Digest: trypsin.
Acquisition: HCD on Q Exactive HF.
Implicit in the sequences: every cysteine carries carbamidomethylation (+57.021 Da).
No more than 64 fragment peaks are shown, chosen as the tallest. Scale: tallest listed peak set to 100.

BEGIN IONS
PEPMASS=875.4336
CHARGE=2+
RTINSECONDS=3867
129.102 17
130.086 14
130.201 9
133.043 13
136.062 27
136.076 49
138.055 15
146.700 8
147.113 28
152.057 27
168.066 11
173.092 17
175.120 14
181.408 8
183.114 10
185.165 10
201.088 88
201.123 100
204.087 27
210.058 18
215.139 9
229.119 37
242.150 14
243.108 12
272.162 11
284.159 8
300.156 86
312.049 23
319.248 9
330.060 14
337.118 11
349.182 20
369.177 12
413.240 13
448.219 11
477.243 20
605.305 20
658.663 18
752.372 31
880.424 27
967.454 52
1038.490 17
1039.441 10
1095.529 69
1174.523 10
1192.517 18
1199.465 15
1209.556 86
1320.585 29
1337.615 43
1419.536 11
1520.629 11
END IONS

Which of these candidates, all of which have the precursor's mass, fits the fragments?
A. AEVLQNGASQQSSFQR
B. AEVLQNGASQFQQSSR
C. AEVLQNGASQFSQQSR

The answer is B, AEVLQNGASQFQQSSR.

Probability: 99%
Annotation:
* 201.12 = internal EV-CO
* 201.09 = b2
* 300.16 = b3
* 1209.56 = y11
* 1095.53 = y10
* 967.45 = y8
* 1337.62 = y12
* 229.12 = internal EV
* 752.37 = y6
* 1320.59 = y12-NH3
* 880.42 = y7
* 477.24 = y4
* 605.31 = y5
* 349.18 = y3
* 1192.52 = y11-NH3
* 173.09 = a2
* 1038.49 = y9
* 175.12 = y1
* 242.15 = internal LQ
* 413.24 = b4
* 243.11 = internal QN
* 272.16 = a3